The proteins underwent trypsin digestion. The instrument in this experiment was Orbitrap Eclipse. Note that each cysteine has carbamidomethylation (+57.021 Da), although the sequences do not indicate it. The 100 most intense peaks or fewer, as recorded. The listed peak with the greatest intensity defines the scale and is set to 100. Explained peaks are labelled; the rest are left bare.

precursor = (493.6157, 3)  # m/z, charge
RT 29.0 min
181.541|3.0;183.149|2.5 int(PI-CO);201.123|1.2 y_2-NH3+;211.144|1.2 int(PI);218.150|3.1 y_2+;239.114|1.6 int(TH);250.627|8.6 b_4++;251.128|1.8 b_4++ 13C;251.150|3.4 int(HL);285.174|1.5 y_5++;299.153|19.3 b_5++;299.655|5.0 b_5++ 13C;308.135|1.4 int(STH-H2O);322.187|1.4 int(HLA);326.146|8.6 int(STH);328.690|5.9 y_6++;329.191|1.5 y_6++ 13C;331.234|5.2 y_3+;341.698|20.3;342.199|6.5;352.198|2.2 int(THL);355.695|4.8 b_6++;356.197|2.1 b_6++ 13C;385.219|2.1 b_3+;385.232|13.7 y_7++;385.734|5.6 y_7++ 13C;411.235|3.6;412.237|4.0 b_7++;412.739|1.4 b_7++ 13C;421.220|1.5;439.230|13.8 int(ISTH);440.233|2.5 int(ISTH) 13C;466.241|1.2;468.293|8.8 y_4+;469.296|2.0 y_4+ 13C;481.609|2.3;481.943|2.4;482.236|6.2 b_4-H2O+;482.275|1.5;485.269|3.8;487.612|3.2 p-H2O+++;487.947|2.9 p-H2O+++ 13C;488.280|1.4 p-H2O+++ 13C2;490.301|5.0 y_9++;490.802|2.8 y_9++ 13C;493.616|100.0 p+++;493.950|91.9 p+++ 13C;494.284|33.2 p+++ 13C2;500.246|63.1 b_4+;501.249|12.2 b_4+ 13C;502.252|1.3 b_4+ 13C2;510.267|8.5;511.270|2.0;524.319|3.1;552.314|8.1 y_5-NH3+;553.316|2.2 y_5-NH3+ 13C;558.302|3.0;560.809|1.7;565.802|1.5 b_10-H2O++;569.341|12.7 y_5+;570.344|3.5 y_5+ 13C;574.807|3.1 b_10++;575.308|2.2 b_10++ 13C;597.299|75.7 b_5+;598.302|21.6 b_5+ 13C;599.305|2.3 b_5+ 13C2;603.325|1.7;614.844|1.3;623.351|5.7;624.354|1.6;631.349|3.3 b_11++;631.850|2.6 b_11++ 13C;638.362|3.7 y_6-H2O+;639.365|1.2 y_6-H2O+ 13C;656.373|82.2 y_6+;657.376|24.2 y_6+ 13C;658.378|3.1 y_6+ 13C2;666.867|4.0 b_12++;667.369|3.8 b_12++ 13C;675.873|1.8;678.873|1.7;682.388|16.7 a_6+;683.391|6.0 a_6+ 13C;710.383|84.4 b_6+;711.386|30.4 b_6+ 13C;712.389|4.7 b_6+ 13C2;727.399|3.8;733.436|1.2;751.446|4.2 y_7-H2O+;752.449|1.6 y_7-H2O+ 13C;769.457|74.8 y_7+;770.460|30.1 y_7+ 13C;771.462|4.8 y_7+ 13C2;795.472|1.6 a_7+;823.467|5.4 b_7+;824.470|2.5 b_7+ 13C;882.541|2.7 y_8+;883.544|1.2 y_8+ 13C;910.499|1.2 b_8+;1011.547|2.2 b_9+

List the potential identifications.
LRDDPIISTHLAK [99%]

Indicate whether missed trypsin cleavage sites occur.
After R2; 1 in total.

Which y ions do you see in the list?
y2, y3, y4, y5, y6, y7, y8 and y9.

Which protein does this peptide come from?
26S proteasome non-ATPase regulatory subunit 11 (PSMD11, O00231), residues 313 to 325.